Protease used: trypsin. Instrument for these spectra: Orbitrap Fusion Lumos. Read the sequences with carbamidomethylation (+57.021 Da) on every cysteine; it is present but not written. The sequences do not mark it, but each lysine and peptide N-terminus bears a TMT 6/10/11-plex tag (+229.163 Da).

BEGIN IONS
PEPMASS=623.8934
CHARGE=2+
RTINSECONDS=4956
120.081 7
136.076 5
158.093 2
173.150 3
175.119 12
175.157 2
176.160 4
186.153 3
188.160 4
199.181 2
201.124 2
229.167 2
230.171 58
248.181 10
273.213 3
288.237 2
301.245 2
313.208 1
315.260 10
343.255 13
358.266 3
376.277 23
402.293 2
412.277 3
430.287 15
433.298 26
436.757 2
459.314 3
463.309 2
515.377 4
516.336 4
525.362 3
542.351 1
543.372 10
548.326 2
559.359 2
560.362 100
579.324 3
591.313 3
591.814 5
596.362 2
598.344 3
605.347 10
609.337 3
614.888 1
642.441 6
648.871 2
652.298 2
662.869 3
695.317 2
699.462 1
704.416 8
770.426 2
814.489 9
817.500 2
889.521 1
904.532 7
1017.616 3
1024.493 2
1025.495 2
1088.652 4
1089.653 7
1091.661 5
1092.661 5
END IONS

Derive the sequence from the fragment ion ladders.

Converting the precursor at m/z 623.8934 (2+) to neutral mass gives 1245.772 Da.

Beginning at water plus a proton (19.018), read the y ions from the C-terminus:
y1 376.277: +357.259 = K(+229.16)
y2 433.298: +57.021 = G
y3 548.326: +115.028 = D
y4 605.347: +57.021 = G
y5 704.416: +99.069 = V
y6 817.500: +113.084 = L/I
y7 904.532: +87.032 = S
Delta (MH+ - last y): 342.25 = L/I with the terminal +229.16

b ladder (N-terminus first), start = proton (1.007):
b1 343.255: +342.248 = L/I with the terminal +229.16
b2 430.287: +87.032 = S
b3 543.372: +113.085 = L/I
b4 642.441: +99.069 = V
b5 699.462: +57.021 = G
b6 814.489: +115.027 = D
Whole peptide (MH+, less water) minus the last b ion: 414.28 = a mass that would fit G + K(+229.16)

The match is LSIVGDGK (calculated mass 1245.770 Da). Caveat: nothing in these steps tells L from I.

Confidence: confident
Ions assigned:
376.277 → y1
433.298 → y2
548.326 → y3
605.347 → y4
704.416 → y5
817.500 → y6
904.532 → y7
343.255 → b1
430.287 → b2
543.372 → b3
642.441 → b4
699.462 → b5
814.489 → b6
358.266 → y1-H2O
412.277 → b2-H2O
525.362 → b3-H2O
315.260 → a1
402.293 → a2
515.377 → a3
614.888 → prec-H2O 2+
230.171 → intact tag